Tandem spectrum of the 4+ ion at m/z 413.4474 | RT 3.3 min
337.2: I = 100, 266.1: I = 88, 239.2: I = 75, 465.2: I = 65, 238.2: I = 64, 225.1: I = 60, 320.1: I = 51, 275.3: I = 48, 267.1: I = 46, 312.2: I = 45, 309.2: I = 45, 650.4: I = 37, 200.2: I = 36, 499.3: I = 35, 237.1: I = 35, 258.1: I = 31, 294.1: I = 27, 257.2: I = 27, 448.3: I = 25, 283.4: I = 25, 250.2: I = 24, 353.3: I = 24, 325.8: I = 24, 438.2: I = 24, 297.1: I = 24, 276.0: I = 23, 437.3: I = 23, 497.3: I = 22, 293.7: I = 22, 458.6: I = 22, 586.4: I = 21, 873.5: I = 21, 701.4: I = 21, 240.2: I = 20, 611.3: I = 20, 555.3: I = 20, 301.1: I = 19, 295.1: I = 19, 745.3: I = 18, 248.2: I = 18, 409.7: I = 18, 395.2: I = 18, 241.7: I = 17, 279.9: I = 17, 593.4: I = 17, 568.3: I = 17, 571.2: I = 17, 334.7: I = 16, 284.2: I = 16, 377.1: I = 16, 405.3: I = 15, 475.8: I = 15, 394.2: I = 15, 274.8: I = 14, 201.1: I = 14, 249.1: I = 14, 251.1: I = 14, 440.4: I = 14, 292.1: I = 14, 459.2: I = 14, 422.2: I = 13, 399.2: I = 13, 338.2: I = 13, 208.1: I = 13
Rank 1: (carb)-RHQQGQGDDSSHKK (confidence 85%)
Modified residues: carbamylation on the N-terminus
Molecular formula: C64H103N27O25
Calculated mass: 1649.7618 Da
Error: -0.8 ppm
From protein: Dual specificity tyrosine-phosphorylation-regulated kinase 1A (DYRK1A, Q13627)
Precursor neutral mass: 1649.760 Da
Residues the ladder does not order: G7-D8, S11-H12
Fragment assignments:
337.2: I = 100 "b2", 266.1: I = 88 "n/a", 239.2: I = 75 "n/a", 465.2: I = 65 "b3", 238.2: I = 64 "n/a", 225.1: I = 60 "n/a", 320.1: I = 51 "n/a", 275.3: I = 48 "y2", 267.1: I = 46 "n/a", 312.2: I = 45 "n/a", 309.2: I = 45 "a2", 650.4: I = 37 "b5", 200.2: I = 36 "b1", 499.3: I = 35 "y4", 237.1: I = 35 "n/a", 258.1: I = 31 "n/a", 294.1: I = 27 "n/a", 257.2: I = 27 "n/a", 448.3: I = 25 "b3-NH3", 283.4: I = 25 "n/a", 250.2: I = 24 "n/a", 353.3: I = 24 "n/a", 325.8: I = 24 "b5^2", 438.2: I = 24 "n/a", 297.1: I = 24 "n/a", 276.0: I = 23 "n/a", 437.3: I = 23 "a3 or y8^2", 497.3: I = 22 "n/a", 293.7: I = 22 "n/a", 458.6: I = 22 "n/a", 586.4: I = 21 "y5", 873.5: I = 21 "y8", 701.4: I = 21 "y6", 240.2: I = 20 "n/a", 611.3: I = 20 "n/a", 555.3: I = 20 "n/a", 301.1: I = 19 "n/a", 295.1: I = 19 "n/a", 745.3: I = 18 "n/a", 248.2: I = 18 "n/a", 409.7: I = 18 "n/a", 395.2: I = 18 "n/a", 241.7: I = 17 "n/a", 279.9: I = 17 "n/a", 593.4: I = 17 "b4", 568.3: I = 17 "n/a", 571.2: I = 17 "n/a", 334.7: I = 16 "n/a", 284.2: I = 16 "n/a", 377.1: I = 16 "n/a", 405.3: I = 15 "n/a", 475.8: I = 15 "b8^2", 394.2: I = 15 "n/a", 274.8: I = 14 "n/a", 201.1: I = 14 "n/a", 249.1: I = 14 "n/a", 251.1: I = 14 "n/a", 440.4: I = 14 "n/a", 292.1: I = 14 "n/a", 459.2: I = 14 "n/a", 422.2: I = 13 "n/a", 399.2: I = 13 "n/a", 338.2: I = 13 "n/a", 208.1: I = 13 "n/a"

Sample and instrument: The biological material was derived from Homo sapiens. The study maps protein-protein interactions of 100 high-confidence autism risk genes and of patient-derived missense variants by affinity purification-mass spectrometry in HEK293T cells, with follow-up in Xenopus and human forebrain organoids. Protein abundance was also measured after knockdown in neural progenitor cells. Sample details: method: Orbitrap Fusion Lumos, label-free. Protease: trypsin. Fragmentation = HCD. MS2 resolution: low (0.5 m/z tolerance).